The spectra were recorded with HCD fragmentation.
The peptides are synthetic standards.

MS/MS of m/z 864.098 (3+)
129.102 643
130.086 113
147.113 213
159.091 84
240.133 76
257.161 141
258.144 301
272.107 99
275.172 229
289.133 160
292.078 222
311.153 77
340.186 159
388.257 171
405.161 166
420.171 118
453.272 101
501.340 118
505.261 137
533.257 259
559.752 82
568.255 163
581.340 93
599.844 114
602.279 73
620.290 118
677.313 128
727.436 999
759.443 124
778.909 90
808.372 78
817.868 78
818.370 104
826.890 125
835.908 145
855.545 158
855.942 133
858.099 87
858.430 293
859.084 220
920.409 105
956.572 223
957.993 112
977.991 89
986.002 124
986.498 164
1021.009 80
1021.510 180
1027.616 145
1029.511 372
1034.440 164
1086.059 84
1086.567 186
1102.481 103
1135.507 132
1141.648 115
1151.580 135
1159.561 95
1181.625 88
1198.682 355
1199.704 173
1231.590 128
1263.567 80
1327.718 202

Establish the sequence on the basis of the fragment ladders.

Taking the precursor at m/z 864.098 with its charge of 3+, we get a neutral mass of 2589.272 Da.

y series | from C-terminus | start H2O + H+ (19.018):
y1 147.113: +128.095 = K
y2 275.172: +128.059 = Q
y3 388.257: +113.085 = L/I
y4 501.340: +113.083 = L/I
y6 727.436: +226.096 = a gap consistent with E + P
y7 855.545: +128.109 = K
y9 1027.616: +172.071 = a gap consistent with A + T
y10 1141.648: +114.032 = N
y11 1198.682: +57.034 = G
y12 1327.718: +129.036 = E
Gap from the last y ion to MH+: 1262.56 = a gap, left open

b ions: N-terminus first, starting mass one proton (1.007):
b2 289.133: +288.126 = a gap consistent with C(+57.02) + K
b3 420.171: +131.038 = M
b4 533.257: +113.086 = L/I
b5 620.290: +87.033 = S
b6 677.313: +57.023 = G
b8 920.409: +243.096 = a gap consistent with D + Q, or E + N, or G + W
b9 1034.440: +114.031 = N
b10 1135.507: +101.067 = T
b11 1263.567: +128.060 = Q

Putting the steps together: (288.126 Da)MLSG(243.096 Da)NTQEGN(172.071 Da)K(226.096 Da)LLQK. This is not a full sequence. Leu and Ile weigh the same, so both are written L.

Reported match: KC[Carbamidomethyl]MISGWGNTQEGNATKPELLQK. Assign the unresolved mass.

288.126: KC[Carbamidomethyl], 288.126 by calculation
243.096: WG, 243.101 by calculation
172.071: AT, 172.085 by calculation
226.096: PE, 226.095 by calculation
Whole peptide: calculated 2589.268 Da, measured 2589.272.

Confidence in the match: near certain
Explained peaks: y1-H2O 129.102, y1-NH3 130.086, y1 147.113, imm. W 159.091, y2-H2O 257.161, y2-NH3 258.144, b2-NH3 272.107, y2 275.172, b2 289.133, internal C[Carbamidomethyl]M 292.078, internal PEL 340.186, y3 388.257, internal C[Carbamidomethyl]MI 405.161, b3 420.171, internal PELL 453.272, y4 501.340, a4 505.261, b4 533.257, b10-NH3++ 559.752, b10++ 568.255, y11++ 599.844, b5-H2O 602.279, b5 620.290, b6 677.313, y6 727.436, y14++ 778.909, b15++ 817.868, b15++ iso1 818.370, y7 855.545, y16-NH3++ 855.942, prec-H2O+++ 858.099, prec-NH3+++ 858.430, b8 920.409, y8 956.572, y18++ 986.002, y18++ iso1 986.498, y19-NH3++ 1021.009, y19-NH3++ iso1 1021.510, y9 1027.616, y19++ 1029.511, b9 1034.440, y20++ 1086.059, y20++ iso1 1086.567, b10 1135.507, y10 1141.648, y21++ 1151.580, y11 1198.682, y22++ 1231.590, b11 1263.567, y12 1327.718